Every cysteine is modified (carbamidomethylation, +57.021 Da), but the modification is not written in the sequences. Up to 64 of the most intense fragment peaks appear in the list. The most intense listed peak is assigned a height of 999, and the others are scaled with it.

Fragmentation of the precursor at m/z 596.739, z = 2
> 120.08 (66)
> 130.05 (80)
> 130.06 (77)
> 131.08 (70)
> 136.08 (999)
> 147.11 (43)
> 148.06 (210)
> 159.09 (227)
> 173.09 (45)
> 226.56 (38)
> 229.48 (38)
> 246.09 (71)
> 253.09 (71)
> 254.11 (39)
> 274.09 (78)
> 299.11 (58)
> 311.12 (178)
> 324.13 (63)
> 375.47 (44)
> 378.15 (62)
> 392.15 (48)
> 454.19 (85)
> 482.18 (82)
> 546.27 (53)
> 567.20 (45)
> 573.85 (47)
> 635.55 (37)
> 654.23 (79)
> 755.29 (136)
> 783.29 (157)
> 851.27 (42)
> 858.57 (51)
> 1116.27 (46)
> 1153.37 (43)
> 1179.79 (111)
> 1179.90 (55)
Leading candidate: [Delta:H(2)C(2)]-SCAHDWVYE [90%]
Cleavages seen: 6 of 8 | Precursor neutral mass: 1191.463 Da
Peak assignments: y1-H2O at 130.05, Y immonium at 136.08, y1 at 148.06, W immonium at 159.09, a2 at 246.09, internal HD at 253.09, b2 at 274.09, b5²⁺ at 299.11, y2 at 311.12, internal AHD at 324.13, b6²⁺ at 392.15, a4 at 454.19, b4 at 482.18, a6 at 755.29, b6 at 783.29

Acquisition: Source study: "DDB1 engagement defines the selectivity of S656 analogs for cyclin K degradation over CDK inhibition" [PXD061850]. Sample origin: Homo sapiens. Peptides were produced with trypsin as the protease. MS2 spectra: HCD, acquired on Q Exactive HF.